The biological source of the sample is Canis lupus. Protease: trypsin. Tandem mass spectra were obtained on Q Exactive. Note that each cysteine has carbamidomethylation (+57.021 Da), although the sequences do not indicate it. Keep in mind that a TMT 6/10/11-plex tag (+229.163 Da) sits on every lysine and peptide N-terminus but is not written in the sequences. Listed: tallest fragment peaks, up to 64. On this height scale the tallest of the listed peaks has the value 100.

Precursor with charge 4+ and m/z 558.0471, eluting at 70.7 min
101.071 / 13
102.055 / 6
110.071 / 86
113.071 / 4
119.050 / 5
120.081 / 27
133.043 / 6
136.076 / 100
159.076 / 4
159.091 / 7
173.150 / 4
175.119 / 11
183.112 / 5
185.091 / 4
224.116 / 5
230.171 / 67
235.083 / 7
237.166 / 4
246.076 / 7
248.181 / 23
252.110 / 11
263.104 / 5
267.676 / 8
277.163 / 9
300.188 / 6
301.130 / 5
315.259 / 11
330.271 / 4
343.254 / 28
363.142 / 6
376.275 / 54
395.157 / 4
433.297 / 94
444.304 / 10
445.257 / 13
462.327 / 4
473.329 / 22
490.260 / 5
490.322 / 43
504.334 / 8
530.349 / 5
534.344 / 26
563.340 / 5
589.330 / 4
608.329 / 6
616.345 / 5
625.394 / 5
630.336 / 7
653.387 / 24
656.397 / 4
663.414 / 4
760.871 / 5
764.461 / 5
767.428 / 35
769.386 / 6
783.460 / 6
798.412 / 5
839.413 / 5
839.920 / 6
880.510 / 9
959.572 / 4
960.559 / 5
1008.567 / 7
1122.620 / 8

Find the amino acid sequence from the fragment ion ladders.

Converting the precursor at m/z 558.0471 (4+) to neutral mass gives 2228.159 Da.

With water plus a proton (19.018) as the starting point, the y ladder from the C-terminus reads:
y1 376.275: +357.257 = K(+229.16)
y2 433.297: +57.022 = G
y3 534.344: +101.047 = T
Intact peptide (MH+) less the final y ion: 1694.82 = an unassigned stretch

From the N-terminus, the b series, with one proton (1.007) as its origin:
b1 343.254: +342.247 = L/I with the terminal +229.16
b2 490.322: +147.068 = F
b3 653.387: +163.065 = Y
b4 767.428: +114.041 = N
b5 880.510: +113.082 = L/I
b6 1008.567: +128.057 = Q
b7 1122.620: +114.053 = N

Across the two ladders, b 1122.620 to the complement of y 534.344: 573.21 = an unassigned stretch

So far the sequence reads LFYNLQN<573.21>TGK, with masses in place of the unread parts. L = Leu or Ile.

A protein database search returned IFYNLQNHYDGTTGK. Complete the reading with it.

HYDGT accounts for the 573.21 gap (calc. 573.218).
Its calculated mass is 2228.163 Da, and the precursor gives 2228.159.

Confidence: very high
Assigned peaks: imm. Q = 101.071, imm. H = 110.071, imm. F = 120.081, imm. Y = 136.076, internal GT = 159.076, internal NH-CO = 224.116, intact tag = 230.171, internal NH = 252.110, y3++ = 267.676, internal HY = 301.130, a1 = 315.259, b1 = 343.254, y1 = 376.275, y2 = 433.297, a2 = 462.327, b2 = 490.322, y3 = 534.344, a3 = 625.394, b8++ = 630.336, b3 = 653.387, b10-NH3++ = 760.871, b4 = 767.428, b10++ = 769.386, b12-H2O++ = 839.413, b12-H2O++ iso1 = 839.920, b5 = 880.510, b6 = 1008.567, b7 = 1122.620